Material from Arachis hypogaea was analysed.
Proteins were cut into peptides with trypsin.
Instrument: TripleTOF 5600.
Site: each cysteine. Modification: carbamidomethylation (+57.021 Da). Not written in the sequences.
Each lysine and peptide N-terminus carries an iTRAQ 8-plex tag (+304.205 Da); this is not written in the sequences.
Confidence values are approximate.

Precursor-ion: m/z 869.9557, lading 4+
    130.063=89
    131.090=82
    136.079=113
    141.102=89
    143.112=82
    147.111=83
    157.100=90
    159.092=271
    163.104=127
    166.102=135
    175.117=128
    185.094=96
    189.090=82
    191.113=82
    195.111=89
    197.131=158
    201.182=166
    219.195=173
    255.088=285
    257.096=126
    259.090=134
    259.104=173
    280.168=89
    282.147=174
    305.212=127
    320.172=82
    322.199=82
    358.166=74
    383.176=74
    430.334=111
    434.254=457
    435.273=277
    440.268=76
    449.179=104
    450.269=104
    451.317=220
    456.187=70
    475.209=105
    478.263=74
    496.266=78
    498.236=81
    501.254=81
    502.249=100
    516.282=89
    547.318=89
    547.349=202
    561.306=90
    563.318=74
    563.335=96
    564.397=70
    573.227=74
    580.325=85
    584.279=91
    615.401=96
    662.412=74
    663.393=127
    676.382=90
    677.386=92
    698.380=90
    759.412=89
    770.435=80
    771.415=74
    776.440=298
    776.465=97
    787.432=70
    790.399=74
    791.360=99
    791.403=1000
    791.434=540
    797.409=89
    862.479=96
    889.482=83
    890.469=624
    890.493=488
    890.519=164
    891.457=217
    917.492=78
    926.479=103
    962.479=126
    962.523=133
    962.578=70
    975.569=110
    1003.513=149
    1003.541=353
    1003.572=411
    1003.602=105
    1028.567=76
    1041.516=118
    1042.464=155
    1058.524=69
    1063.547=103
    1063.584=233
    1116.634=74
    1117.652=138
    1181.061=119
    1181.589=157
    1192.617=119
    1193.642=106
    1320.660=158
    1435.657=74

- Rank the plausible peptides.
  1. ELEDVIIPPSPVTFAEDQETWNVQLFR (confidence 99%)

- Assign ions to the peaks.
  159.092 (imm. W), 175.117 (y1), 282.147 (int(PPS)), 305.212 (intact tag), 434.254 (b1), 435.273 (y3), 478.263 (int(PPSPV)), 516.282 (int(PVTFA)), 547.349 (b2), 563.335 (y4), 676.382 (b3), 759.412 (y6-17), 776.440 (y6), 791.403 (b4), 862.479 (a5), 890.469 (b5), 962.523 (y7), 975.569 (a6), 1003.572 (b6), 1063.584 (y8), 1116.634 (b7), 1181.061 (y20(2+)), 1192.617 (y9), 1320.660 (y10)

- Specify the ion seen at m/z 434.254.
  The peak at m/z 434.254 is the ion b1, which here means the first residue (E), charge 1+.

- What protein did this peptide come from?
  Phospholipase D (plda2, Q2HWT8), residues 439 to 465 (not unique: other genes encoding it, 2).